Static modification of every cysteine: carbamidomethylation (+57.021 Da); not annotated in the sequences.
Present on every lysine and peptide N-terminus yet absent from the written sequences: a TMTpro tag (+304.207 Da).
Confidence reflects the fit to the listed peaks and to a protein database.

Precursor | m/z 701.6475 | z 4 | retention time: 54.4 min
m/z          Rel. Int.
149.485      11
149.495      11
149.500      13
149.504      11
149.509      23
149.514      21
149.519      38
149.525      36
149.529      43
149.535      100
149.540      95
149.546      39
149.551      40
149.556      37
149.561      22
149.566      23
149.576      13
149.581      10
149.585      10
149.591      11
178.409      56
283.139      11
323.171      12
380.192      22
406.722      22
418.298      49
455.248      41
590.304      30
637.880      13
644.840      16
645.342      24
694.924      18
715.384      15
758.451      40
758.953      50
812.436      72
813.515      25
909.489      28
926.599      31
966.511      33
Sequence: LPGQLLPGHGLQPPQGPPGGQAGGLR (probable)
Chemical formula: C119[13C]7H204N36[15N]2O34
Calculated monoisotopic mass: 2802.5578 Da
Explained intensity: 44%
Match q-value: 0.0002
Species: Homo sapiens
Identified fragments:
mz,ion
812.436,y9
758.953,b12^2+ M+1
418.298,b1
455.248,y10^2+
758.451,b12^2+
966.511,y11
926.599,b6
590.304,int PGHGLQ
909.489,y10
813.515,b5
645.342,y14^2+ M+1
406.722,y9^2+
380.192,int PPQG
644.840,y14^2+
715.384,y8
637.880,b10^2+
323.171,int QPP
283.139,int PGQ

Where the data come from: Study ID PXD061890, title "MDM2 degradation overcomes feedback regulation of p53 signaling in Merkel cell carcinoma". organism=Homo sapiens. The peptides result from digestion with trypsin. Acquired on Orbitrap Fusion Lumos with HCD.